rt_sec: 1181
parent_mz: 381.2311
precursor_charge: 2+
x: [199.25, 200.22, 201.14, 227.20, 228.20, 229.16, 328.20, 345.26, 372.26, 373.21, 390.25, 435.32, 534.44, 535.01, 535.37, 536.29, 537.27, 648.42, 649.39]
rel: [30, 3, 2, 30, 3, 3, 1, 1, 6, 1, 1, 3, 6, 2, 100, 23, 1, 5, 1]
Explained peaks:
m/z 535.37: y5
m/z 199.25: a2
m/z 227.20: b2
m/z 536.29: y5 isotope
m/z 648.42: y6
m/z 649.39: y6 isotope
m/z 390.25: b3
What it could be: {"LLYGPAK": 0.99}
PTMs: none
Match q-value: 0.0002
Protein: Glutamate dehydrogenase (Blon_0011, B7GSG9)
Location: 364-370
Order not fixed by the main ion series: G4-K7

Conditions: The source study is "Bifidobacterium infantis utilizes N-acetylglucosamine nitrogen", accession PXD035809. The study covers Bifidobacterium longum subsp. infantis and Bifidobacterium longum subsp. infantis ATCC 15697 = JCM 1222 = DSM 20088. The sample: strain: ATCC 15697 (UMA 272); material: cells; medium: modified MRS with L-cysteine 0.03% only; time: mid-exponential phase. Proteins were digested with trypsin. Instrument used: Orbitrap Fusion. The fragment scans are low resolution (about ±0.5 m/z).